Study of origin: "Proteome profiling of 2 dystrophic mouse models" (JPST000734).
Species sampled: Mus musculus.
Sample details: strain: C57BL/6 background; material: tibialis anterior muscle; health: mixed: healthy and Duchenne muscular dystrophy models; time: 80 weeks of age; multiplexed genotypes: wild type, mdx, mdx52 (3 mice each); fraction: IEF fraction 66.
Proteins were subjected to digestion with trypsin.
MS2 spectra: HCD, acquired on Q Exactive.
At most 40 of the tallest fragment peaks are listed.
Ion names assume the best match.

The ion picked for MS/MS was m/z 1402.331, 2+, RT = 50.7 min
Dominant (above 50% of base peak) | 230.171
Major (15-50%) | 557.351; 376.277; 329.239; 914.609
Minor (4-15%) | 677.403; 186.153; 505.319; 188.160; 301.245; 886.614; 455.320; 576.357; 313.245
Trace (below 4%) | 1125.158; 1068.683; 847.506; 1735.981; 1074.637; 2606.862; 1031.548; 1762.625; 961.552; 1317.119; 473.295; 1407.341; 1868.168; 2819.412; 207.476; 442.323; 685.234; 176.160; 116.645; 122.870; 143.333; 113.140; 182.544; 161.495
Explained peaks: 230.171 (tag ion), 301.245 (a1), 329.239 (b1), 376.277 (y1), 442.323 (b2), 455.320 (internal K(+229.16)P), 473.295 (internal DK(+229.16)), 505.319 (y2), 557.351 (b3), 576.357 (y3), 677.403 (y4), 847.506 (y6), 886.614 (a4), 914.609 (b4), 961.552 (y7), 1068.683 (b6), 1074.637 (y8), 1735.981 (y15)
Peptide matches:
- (+229.16)-VLDK(+229.16)PGPPAGPLEINGLTAEK(+229.16) (0.99)
PTMs: a TMT 6/10/11-plex tag on the N-terminus, a TMT 6/10/11-plex tag on K4 and a TMT 6/10/11-plex tag on K21
Calculated mass: 2802.6464 Da
Explained intensity: 81%
Cleavages seen: 12 of 20
Source protein: Titin (Ttn, A2ASS6)
Location: 27668-27688